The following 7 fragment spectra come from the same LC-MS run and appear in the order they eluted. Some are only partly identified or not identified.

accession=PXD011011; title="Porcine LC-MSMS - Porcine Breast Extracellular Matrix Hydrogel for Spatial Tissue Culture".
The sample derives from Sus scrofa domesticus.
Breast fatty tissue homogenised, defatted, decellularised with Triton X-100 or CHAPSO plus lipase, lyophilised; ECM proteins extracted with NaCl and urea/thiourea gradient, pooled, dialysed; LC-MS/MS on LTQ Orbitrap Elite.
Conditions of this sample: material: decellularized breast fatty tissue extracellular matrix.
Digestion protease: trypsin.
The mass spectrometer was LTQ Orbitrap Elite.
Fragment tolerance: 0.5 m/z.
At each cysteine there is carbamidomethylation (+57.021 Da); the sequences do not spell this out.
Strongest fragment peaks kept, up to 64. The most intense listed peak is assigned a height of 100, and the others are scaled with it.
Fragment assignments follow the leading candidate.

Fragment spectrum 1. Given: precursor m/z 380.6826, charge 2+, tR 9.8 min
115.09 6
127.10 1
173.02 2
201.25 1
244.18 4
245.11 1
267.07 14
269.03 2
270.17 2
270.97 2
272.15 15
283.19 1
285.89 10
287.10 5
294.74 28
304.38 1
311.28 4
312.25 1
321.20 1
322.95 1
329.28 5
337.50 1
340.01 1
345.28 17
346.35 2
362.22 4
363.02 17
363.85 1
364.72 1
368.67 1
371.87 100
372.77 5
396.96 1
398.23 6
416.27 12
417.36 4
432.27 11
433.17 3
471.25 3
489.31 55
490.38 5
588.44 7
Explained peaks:
345.28 y3
432.27 y4
489.31 y5
588.44 y6
294.74 y6++
173.02 b2
272.15 b3
329.28 b4
416.27 b5
471.25 y5-H2O
285.89 y6-H2O++
311.28 b4-H2O
398.23 b5-H2O
244.18 a3
371.87 prec-H2O++
417.36 b5 iso1
433.17 y4 iso1
490.38 y5 iso1
Hits:
#1 GDVGSP[Oxidation]GR - more likely than not

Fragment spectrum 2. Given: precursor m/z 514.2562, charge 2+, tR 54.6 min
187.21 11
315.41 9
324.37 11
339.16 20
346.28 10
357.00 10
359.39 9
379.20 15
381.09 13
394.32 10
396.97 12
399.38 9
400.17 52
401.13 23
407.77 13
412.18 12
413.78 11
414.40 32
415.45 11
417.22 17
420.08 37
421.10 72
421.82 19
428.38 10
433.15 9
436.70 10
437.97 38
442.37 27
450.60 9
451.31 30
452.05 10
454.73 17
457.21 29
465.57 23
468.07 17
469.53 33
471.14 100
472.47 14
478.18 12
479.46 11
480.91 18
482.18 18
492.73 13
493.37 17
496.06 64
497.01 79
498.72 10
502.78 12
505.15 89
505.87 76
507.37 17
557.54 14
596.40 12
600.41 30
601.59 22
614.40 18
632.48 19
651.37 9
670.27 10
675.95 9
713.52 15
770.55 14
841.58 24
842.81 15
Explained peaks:
414.40 y4
600.41 y6
713.52 y7
770.55 y8
841.58 y9
187.21 b2
428.38 b5
614.40 b7
596.40 b7-H2O
505.15 prec-H2O++
415.45 y4 iso1
Hits:
#1 GEAGLEGPP[Oxidation]GK - more likely than not

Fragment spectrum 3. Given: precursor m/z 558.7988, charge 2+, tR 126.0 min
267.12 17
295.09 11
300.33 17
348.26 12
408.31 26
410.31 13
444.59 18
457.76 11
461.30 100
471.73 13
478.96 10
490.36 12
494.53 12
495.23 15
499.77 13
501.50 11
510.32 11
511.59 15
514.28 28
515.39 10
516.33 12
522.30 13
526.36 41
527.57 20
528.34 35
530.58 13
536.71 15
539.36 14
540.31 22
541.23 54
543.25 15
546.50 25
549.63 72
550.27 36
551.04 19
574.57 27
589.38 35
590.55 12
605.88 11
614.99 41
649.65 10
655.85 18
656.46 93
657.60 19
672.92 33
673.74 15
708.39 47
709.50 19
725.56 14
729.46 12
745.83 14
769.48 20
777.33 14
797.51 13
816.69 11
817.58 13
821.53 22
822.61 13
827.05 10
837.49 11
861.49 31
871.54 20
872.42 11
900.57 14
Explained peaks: nothing assigned
Hits: unknown

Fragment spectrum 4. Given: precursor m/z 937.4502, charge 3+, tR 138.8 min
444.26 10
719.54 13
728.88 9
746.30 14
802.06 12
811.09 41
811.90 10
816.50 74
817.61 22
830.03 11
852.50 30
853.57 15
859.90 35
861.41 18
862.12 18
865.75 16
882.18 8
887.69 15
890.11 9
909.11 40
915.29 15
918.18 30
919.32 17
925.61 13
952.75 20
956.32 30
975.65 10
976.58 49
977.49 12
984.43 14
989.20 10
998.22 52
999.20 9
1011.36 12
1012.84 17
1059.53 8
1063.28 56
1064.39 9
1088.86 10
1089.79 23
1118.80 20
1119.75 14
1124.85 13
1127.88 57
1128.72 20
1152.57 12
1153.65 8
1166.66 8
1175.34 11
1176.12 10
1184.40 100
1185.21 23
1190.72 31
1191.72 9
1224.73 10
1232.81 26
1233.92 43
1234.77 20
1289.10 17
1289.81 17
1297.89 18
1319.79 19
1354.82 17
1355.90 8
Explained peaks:
719.54 y7
816.50 y8
976.58 y9
1089.79 y10
1190.72 y11
1319.79 y12
728.88 y13++
830.03 y15++
887.69 y16++
956.32 y17++
1012.84 y18++
1063.28 y19++
1127.88 y20++
1184.40 y21++
1233.92 y22++
1297.89 y23++
444.26 b4
1152.57 b10
1354.82 b12
811.09 b14++
861.41 b15++
918.18 b16++
998.22 b17++
1124.85 b20++
1232.81 b22++
802.06 b14-H2O++
852.50 b15-H2O++
989.20 b17-H2O++
1175.34 b21++ or y21-H2O++
817.61 y8 iso1
977.49 y9 iso1
1153.65 b10 iso1
1191.72 y11 iso1
1355.90 b12 iso1
Hits:
#1 SEQVLETLHDAMHETLCPGVTDISK - almost certain
Modifications: only the fixed ones

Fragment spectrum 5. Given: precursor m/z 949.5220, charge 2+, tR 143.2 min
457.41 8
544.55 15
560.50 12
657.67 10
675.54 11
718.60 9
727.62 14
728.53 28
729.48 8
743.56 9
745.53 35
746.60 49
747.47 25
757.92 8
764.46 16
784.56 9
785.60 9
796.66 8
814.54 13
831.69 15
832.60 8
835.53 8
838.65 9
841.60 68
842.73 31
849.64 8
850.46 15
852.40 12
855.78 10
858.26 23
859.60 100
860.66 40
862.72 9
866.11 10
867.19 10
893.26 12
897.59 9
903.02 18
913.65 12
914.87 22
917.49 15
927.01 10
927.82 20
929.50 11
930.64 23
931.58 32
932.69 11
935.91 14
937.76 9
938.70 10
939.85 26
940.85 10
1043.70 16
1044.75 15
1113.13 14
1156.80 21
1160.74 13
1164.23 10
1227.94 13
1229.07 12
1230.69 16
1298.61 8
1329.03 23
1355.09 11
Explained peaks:
544.55 y4
657.67 y5
1043.70 y8
1156.80 y9
1227.94 y10
1329.03 y11
893.26 y15++
457.41 b4
855.78 b8
838.65 b8-NH3
785.60 y6 or y13++
1229.07 y10 iso1
Hits:
#1 IQSQITALEEQLQQIR - highly likely
Modifications: none

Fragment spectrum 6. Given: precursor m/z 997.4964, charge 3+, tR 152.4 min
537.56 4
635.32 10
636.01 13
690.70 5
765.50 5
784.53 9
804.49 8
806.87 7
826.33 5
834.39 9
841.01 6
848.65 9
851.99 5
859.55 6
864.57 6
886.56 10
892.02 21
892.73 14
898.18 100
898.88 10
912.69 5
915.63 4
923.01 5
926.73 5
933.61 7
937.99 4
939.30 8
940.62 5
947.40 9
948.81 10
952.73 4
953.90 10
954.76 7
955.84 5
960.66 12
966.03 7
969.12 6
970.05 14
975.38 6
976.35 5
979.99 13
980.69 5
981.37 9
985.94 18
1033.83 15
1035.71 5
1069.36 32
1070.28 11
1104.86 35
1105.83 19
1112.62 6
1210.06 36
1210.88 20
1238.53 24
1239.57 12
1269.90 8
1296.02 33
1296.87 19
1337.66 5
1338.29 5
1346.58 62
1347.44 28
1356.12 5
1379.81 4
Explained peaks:
859.55 y7
635.32 y11++
784.53 y14++
1033.83 y18++
1069.36 y19++
1104.86 y20++
1210.06 y22++
1238.53 y23++
1296.02 y24++
1346.58 y25++
898.18 y25+++
960.66 y17-H2O++
Hits:
#1 LWTNGPIAAELQQ[Deamidated]GLQPVVDHATCSQR - less likely
#2 LWTNGPIAAELQ[Deamidated]QGLQPVVDHATCSQR - less likely
#3 LWTNGPIAAELQQGLQPVVDHATCSQ[Deamidated]R - less likely
#4 LWTNGPIAAELQQGLQ[Deamidated]PVVDHATCSQR - less likely
The site of the modification is ambiguous.

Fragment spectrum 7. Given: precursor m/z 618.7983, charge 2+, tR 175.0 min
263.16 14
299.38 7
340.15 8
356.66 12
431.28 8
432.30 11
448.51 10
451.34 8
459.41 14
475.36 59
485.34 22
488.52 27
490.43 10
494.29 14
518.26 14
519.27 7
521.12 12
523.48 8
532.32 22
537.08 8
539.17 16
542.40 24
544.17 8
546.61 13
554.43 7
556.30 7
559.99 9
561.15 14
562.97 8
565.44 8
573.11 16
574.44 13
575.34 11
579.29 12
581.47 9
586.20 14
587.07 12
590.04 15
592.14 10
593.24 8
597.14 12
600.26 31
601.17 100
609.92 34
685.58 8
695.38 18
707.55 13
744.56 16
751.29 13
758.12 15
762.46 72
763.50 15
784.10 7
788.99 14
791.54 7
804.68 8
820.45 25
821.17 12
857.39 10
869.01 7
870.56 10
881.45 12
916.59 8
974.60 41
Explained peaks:
263.16 y2
475.36 y4
695.38 y6
881.45 y7
542.40 b4
762.46 b6
974.60 b8
581.47 b5-H2O
609.92 prec-H2O++
763.50 b6 iso1
Hits:
#1 ELLWGYPDPF - less likely